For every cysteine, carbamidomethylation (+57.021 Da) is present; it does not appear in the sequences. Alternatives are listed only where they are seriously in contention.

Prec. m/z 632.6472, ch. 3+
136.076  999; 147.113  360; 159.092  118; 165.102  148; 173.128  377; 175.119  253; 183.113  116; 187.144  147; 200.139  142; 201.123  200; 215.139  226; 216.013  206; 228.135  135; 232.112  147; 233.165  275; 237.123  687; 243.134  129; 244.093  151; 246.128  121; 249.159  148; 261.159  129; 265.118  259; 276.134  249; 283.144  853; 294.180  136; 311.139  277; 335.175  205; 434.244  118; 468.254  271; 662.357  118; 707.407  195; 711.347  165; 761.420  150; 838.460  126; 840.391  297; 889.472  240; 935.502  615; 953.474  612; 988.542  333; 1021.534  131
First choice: ITGGNDAQGFPMYQGVLK
Certainty: 0.90
Chemical formula: C84H130N22O26S | Calculated monoisotopic mass: 1894.9247 Da | Explained intensity: 27% | Backbone bonds with an ion: 4 of 17 | From protein: 40S ribosomal protein S6 (QR46_2617, A0A132NTI8) | Species: Giardia duodenalis | Residues the ladder does not order: I1-T2, G3-F10, P11-M12, Y13-L17
Fragment annotation: imm(Y) (136.076), y1 (147.113), a2 (187.144), b2 (215.139), y8++ (468.254), y6 (707.407), y8 (935.502)

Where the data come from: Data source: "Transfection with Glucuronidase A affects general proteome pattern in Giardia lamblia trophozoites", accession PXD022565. Sample origin: Giardia duodenalis assemblage B. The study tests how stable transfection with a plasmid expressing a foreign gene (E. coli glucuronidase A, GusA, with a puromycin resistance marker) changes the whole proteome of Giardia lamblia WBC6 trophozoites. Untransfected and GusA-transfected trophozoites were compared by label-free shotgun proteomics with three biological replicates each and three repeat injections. Sample details: strain: WBC6; material: trophozoites; genotype: wild type (untransfected); medium: modified TYI-S-33. Proteins were proteolysed with trypsin. Fragment spectra were generated by HCD and measured on Q Exactive HF.